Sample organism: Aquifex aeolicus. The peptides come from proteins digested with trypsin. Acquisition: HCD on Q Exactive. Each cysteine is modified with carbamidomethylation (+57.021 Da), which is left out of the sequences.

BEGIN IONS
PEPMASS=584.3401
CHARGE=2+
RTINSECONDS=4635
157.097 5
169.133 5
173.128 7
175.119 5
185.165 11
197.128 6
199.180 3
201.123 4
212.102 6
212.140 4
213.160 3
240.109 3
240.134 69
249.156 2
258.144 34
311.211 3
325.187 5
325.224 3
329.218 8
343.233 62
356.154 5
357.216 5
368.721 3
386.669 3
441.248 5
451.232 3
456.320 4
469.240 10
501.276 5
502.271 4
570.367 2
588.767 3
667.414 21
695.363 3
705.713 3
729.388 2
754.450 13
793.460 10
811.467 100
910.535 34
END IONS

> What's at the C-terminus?
Lysine [K].

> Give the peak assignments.
- y3, 343.233
- y4, 456.320
- y5, 570.367
- y6, 667.414
- y7, 754.450
- y8, 811.467
- y9, 910.535
- b3, 258.144
- b4, 357.216
- b6, 501.276
- y3-H2O, 325.224
- y7-H2O^2+, 368.721
- y8-H2O, 793.460
- b3-H2O, 240.134
- a4, 329.218
- VG internal, 157.097
- PV-CO internal, 169.133
- SL-CO internal, 173.128
- LV-CO internal, 185.165
- PV internal, 197.128
- SL internal, 201.123
- PN internal, 212.102
- LV internal, 213.160
- PNI internal, 325.187

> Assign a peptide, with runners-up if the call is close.
GSLVGSPNIPVK (99%)